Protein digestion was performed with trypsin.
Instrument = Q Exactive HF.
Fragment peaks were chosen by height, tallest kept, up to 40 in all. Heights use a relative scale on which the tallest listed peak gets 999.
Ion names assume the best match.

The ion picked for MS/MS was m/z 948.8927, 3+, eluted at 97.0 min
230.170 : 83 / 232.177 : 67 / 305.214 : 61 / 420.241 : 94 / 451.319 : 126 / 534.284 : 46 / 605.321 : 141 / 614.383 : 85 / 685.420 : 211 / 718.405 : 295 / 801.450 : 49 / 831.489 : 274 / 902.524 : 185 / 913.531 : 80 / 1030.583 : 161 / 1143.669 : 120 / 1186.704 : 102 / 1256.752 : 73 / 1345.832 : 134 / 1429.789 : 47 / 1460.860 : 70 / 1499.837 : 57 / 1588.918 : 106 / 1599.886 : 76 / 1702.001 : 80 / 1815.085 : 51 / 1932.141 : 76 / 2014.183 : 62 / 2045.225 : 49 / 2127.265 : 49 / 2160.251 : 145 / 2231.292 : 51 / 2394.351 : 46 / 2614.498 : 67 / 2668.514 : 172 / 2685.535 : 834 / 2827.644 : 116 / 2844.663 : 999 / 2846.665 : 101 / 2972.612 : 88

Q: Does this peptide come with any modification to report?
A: Modified: yes (a TMTpro tag on the N-terminus, a TMTpro tag on K12 and a TMTpro tag on K17).

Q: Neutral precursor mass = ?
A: Evaluating 3 × (m/z − 1.00728) gives 2843.656 Da.

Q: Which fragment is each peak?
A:
tag ion 305.214
b1 420.241
y1 451.319
b2 534.284
b3 605.321
y2 614.383
y3 685.420
b4 718.405
b5 831.489
b6 902.524
y5 913.531
b7 1030.583
b8 1143.669
b9 1256.752
y6 1345.832
y7 1460.860
b11 1499.837
y8 1588.918
y9 1702.001
y10 1815.085
b12 1932.141
y12 2014.183
b13 2045.225
y13 2127.265
b14 2160.251
b15 2231.292
b16 2394.351
parent 2844.663

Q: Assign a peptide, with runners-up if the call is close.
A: (+304.21)-DNALLAQLIQDK(+304.21)LDAYK(+304.21)
Certainty: firm, 99%

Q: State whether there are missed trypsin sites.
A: 1 found, after K12.

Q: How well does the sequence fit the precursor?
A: That is an error of -0.5 ppm, since the calculated m/z is 948.8932.

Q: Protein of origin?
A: Syntaxin-binding protein 1 (Stxbp1, P61765), residues 197 to 213.